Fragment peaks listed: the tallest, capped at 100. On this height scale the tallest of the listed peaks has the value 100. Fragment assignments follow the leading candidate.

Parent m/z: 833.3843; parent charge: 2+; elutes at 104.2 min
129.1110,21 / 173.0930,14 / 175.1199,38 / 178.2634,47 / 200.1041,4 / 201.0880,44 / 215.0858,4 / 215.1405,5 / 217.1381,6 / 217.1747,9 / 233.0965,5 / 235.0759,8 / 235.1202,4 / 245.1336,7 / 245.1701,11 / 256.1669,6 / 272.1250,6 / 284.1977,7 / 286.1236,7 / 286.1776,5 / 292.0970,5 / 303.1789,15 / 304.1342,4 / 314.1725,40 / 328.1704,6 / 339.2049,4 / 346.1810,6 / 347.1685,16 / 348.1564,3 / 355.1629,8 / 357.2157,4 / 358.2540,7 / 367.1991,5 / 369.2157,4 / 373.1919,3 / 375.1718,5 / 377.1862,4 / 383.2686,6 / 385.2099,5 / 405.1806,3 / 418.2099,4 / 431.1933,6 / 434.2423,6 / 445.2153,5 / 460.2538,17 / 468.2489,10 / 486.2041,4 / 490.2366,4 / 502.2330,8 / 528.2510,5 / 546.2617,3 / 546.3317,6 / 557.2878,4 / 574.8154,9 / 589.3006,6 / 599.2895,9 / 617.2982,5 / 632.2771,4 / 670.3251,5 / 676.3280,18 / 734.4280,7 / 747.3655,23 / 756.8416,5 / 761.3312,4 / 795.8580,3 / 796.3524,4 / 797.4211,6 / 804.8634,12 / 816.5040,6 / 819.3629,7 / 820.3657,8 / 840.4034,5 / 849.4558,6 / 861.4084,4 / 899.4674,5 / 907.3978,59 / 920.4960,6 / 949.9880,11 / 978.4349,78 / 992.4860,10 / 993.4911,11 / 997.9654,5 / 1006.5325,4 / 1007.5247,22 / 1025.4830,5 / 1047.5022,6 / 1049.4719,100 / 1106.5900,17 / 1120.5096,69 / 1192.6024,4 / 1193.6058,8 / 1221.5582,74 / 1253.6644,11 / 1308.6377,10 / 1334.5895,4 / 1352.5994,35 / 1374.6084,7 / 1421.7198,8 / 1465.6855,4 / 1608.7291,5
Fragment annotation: {"y(1) +R": 175.1199, "y(3) +GD": 347.1685, "y(4) +I": 460.2538, "y(5) +E": 589.3006, "y(6) +S": 676.3280, "y(7) +A": 747.3655, "y(8) +C(cam)": 907.3978, "y(9) +A": 978.4349, "y(10) +A": 1049.4719, "y(11) +A": 1120.5096, "y(12) +T": 1221.5582, "y(13) +M": 1352.5994, "y(14) +I": 1465.6855, "b(2) +AE": 201.0880, "b(3) +I": 314.1725, "b(4) +M": 445.2153, "b(5) +T": 546.2617, "b(6) +A": 617.2982, "y(13)-H2O": 1334.5895, "b(5)-H2O": 528.2510, "b(6)-H2O": 599.2895, "b(7)-H2O": 670.3251, "a(2)": 173.0930, "a(3)": 286.1776, "MT-H2O internal": 215.0858, "IM-CO internal": 217.1381, "MT internal": 233.0965, "IM internal": 245.1336, "MTA-H2O internal": 286.1236, "MTA internal": 304.1342, "IMT-H2O internal": 328.1704, "IMT internal": 346.1810, "MTAA internal": 375.1718}
Proposed peptide: AEIMTAAAC(cam)ASEIGDR (prob. 0.99)
Error: +2.5 ppm | Share of listed intensity explained: 59% | Backbone bonds with an ion: 13 of 15 | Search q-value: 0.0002 | Species: Rhizobium etli | Neutral mass: 1664.754 Da | Order taken from the database: A1-E2, G14-D15

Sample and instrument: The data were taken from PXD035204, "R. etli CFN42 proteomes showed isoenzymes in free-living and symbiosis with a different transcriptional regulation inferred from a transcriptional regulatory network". Species of origin: Rhizobium etli CFN 42. Sample details: strain: CFN42; material: bacteroids from root nodules; setting: symbiosis with Phaseolus vulgaris; time: 18 days post-inoculation. Protein cleavage by trypsin. Recorded with HCD fragmentation (instrument: LTQ).